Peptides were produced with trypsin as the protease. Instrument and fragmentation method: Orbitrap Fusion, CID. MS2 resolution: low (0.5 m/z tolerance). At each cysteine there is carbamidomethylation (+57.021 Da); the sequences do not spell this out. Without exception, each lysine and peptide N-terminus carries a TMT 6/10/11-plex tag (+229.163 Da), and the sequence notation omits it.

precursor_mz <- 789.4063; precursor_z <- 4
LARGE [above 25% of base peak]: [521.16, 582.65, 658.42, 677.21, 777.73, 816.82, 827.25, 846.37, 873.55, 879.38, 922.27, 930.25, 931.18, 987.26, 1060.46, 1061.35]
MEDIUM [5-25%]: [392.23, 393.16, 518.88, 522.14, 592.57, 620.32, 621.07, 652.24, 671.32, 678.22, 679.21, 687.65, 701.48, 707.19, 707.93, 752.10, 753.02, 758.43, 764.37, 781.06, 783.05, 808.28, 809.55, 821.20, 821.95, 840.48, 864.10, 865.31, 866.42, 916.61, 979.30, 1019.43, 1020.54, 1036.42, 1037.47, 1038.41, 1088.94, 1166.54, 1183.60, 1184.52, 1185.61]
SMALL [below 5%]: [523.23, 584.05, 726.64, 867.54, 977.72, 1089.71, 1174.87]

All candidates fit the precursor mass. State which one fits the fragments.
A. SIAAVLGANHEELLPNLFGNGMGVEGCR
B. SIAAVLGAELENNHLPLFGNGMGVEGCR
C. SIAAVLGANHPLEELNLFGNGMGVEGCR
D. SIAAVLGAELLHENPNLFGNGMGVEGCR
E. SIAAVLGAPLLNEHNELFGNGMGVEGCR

C. Number of matched b and y ions: 18 for A, 18 for B, 21 for C, 16 for D and 17 for E.

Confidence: 99%
Ion assignments:
m/z 392.23: y3
m/z 521.16: y4
m/z 620.32: y5
m/z 677.21: y6
m/z 808.28: y7
m/z 865.31: y8
m/z 979.30: y9
m/z 1036.42: y10
m/z 518.88: y10(2+)
m/z 1183.60: y11
m/z 592.57: y11(2+)
m/z 827.25: y15(2+)
m/z 671.32: b5
m/z 582.65: b10(2+)
m/z 687.65: b12(2+)
m/z 752.10: b13(2+)
m/z 816.82: b14(2+)
m/z 930.25: b16(2+)
m/z 1060.46: b18(2+)
m/z 1088.94: b19(2+)
m/z 1019.43: y10-17
m/z 1166.54: y11-17
m/z 393.16: y3 13C
m/z 522.14: y4 13C
m/z 678.22: y6 13C
m/z 866.42: y8 13C
m/z 1020.54: y10-17 13C
m/z 1037.47: y10 13C